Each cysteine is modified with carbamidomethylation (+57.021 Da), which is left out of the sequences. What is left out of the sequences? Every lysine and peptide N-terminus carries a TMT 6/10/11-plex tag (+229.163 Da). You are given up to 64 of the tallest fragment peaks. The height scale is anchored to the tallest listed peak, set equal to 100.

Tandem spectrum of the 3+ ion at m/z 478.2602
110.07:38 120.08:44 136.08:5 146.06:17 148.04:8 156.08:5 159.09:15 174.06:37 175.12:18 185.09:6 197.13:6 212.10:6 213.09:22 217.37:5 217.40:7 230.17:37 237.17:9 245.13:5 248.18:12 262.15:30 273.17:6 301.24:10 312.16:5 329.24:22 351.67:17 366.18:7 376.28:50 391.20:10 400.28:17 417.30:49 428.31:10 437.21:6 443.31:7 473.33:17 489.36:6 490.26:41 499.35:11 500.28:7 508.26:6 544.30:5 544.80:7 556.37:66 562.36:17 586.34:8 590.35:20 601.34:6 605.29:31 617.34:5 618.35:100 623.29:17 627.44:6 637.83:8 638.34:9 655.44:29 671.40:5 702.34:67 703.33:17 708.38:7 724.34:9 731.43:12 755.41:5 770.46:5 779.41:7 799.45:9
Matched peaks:
175.12  y1
262.15  y2
391.20  y3
490.26  y4
605.29  y5
702.34  y6
351.67  y6++
329.24  b1
400.28  b2
618.35  b3
731.43  b4
245.13  y2-NH3
301.24  a1
590.35  a3
312.16  int. PDV
159.09  imm(W)
230.17  cleaved tag
Ranking:
* VAW(+31.99)IPDVESR [90%]
Modified residues: dioxidation on W3; Elemental formula: C61[13C]4H102N15[15N]O20; Intensity explained: 41%; Bonds covered: 9 of 9; Stretches of unproven order: none

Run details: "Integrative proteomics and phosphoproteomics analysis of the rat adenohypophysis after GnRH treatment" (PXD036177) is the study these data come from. The origin of the sample is Rattus norvegicus. Recorded for this sample: material: adenohypophysis; multiplexed conditions: negative control and GnRH (gonadorelin) treated. The digestion used trypsin. Data were collected with HCD fragmentation on Q Exactive HF.